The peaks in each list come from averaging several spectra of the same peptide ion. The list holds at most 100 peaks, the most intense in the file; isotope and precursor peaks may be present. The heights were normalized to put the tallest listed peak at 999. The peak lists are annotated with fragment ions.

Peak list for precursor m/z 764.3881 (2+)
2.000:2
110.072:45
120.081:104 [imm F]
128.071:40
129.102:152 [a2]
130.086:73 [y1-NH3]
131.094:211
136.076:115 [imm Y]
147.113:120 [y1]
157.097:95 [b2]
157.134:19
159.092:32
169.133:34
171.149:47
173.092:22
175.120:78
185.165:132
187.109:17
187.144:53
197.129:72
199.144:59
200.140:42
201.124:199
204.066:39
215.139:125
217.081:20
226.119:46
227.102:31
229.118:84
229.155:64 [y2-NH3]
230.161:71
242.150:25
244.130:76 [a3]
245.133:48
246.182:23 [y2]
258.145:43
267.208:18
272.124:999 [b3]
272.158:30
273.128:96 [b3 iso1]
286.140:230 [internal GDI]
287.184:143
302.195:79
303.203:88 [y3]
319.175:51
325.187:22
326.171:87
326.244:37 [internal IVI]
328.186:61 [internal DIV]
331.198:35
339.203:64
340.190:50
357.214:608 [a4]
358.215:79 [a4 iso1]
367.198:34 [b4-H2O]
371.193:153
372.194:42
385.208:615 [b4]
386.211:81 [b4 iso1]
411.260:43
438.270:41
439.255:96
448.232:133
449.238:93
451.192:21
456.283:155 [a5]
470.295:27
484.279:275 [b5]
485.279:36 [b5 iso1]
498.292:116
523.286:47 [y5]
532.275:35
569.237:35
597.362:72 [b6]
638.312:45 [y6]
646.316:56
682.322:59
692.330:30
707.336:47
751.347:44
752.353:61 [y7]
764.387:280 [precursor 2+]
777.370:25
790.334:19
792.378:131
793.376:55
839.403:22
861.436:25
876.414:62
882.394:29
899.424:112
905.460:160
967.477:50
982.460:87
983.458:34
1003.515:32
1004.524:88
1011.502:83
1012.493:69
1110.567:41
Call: VGDIVIF[Dioxidation]NDGYGVK
Probability correct: 99%
PTMs: dioxidation on F7 | Elemental formula: C69H106N16O23 | Theoretical neutral mass: 1526.7617 Da | Bond coverage: 11 of 13 | From protein: Co-chaperonin GroES (groES, P0A6F9) | Protein positions: 61-74 | Taxon: Escherichia coli

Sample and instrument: The sample was prepared from Escherichia coli. Fragmentation was done with HCD.